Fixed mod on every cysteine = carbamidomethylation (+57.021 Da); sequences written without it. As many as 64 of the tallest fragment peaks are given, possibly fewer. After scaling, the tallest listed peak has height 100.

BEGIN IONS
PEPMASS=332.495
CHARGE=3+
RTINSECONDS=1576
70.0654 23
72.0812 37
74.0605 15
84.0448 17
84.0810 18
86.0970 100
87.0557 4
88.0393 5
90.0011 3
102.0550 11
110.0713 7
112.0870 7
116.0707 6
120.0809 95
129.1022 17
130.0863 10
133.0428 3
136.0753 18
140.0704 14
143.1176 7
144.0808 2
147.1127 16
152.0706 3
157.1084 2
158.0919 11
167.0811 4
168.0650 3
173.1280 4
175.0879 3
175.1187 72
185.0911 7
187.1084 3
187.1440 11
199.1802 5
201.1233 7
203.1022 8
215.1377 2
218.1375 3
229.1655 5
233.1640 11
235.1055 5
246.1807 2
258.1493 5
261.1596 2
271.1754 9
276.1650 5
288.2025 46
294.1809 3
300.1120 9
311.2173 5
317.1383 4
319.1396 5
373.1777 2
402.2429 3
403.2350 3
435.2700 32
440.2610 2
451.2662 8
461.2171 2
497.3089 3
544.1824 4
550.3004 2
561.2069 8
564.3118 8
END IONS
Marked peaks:
84.0448 imm. E-H2O
86.0970 imm. L/I
88.0393 imm. D
102.0550 imm. E
112.0870 imm. R-NH3
120.0809 imm. F
133.0428 a1
157.1084 y1-H2O
158.0919 y1-NH3
175.1187 y1
218.1375 y3^2+
233.1640 internal-FL-CO
261.1596 internal-FL
271.1754 y2-NH3
288.2025 y2
300.1120 b2-NH3
317.1383 b2
435.2700 y3
544.1824 b4-NH3
550.3004 y4
561.2069 b4
Match: CREDFLR - 0.99
Modifications: only the fixed ones | Monoisotopic mass: 994.4654 Da | Share of listed intensity explained: 58% | Bonds covered: 5 of 6 | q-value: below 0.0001 | Order not fixed by the main ion series: C1-R2

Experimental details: The sample analysed here came from Schistosoma mansoni. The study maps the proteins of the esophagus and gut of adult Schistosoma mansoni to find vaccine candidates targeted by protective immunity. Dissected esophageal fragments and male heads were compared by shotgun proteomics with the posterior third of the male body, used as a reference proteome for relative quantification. Sample conditions: material: male head; time: adult, 45 days after mouse infection; sex: male. The proteins were cleaved with trypsin.